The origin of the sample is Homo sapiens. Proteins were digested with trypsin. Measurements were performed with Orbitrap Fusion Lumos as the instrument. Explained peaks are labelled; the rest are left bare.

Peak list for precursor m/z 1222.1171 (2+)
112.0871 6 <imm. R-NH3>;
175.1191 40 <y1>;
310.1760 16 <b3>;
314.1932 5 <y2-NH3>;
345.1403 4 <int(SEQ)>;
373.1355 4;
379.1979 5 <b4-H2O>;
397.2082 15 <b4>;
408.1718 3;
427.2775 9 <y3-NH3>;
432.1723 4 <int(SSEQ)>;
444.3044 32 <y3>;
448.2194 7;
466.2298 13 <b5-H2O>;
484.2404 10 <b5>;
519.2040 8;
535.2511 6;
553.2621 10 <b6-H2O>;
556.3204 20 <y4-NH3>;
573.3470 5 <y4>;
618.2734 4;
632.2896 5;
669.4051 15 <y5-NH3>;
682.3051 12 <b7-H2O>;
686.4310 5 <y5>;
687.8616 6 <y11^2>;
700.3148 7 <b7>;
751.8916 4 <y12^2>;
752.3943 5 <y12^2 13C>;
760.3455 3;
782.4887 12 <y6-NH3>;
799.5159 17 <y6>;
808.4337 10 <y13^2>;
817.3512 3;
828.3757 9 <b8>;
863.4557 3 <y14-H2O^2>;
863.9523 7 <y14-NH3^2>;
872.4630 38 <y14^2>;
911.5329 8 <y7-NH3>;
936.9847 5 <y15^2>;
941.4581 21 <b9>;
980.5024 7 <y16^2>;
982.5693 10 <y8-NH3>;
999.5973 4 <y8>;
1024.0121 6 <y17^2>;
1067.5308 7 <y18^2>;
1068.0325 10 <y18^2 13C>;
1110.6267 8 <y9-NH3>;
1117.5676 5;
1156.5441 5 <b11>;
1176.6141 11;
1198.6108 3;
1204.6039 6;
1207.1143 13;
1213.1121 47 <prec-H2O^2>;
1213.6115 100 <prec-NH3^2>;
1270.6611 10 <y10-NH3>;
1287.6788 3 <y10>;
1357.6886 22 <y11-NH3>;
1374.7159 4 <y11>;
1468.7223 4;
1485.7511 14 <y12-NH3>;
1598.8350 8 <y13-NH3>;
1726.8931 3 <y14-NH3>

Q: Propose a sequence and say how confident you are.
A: [-17.0265]-QVVSSSEQLQSC[+57.0215]QAEIIELRR (0.99)

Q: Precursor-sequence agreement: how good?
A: Using the theoretical m/z of 1222.1159, one obtains an error of +1.0 ppm.

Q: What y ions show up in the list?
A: y1, y3, y4, y5, y6, y8, y10, y11, y12, y13, y14, y15, y16, y17 and y18.